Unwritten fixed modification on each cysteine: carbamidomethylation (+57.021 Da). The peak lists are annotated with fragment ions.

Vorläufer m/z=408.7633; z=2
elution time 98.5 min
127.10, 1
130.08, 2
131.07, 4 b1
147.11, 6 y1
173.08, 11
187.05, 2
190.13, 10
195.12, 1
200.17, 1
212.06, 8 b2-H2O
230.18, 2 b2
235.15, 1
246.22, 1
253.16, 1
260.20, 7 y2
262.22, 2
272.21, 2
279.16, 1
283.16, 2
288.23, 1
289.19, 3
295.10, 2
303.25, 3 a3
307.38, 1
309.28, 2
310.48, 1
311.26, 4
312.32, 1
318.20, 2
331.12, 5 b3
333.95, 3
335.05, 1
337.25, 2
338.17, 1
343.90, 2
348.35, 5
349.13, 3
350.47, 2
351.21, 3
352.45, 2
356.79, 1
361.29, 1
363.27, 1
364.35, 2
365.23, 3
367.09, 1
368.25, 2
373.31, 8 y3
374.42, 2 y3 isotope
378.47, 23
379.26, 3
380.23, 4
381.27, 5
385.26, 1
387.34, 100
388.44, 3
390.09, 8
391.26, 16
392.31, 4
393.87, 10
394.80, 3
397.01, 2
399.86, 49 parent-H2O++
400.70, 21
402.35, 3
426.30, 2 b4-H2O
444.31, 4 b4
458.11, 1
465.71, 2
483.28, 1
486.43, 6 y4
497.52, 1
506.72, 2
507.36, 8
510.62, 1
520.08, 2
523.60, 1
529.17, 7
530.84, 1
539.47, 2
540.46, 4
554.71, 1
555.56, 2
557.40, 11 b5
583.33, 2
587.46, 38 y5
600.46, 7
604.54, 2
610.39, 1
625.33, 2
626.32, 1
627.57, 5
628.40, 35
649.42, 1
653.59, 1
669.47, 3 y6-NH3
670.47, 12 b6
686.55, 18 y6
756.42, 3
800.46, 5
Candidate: (carb)-SVTLLIK
Certainty: 85%
Chemical formula: C37H69N9O11; Measured neutral mass: 815.512 Da

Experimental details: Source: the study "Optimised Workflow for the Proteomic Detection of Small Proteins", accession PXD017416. Source organism: Bacillus subtilis subsp. subtilis str. 168. The sample: strain: 168 trp+; material: cells; extract: Lys-C digest; method: LTQ Orbitrap Elite, CID. Ions fragmented via CID. Fragments were measured at unit resolution, so match them within 0.5 m/z.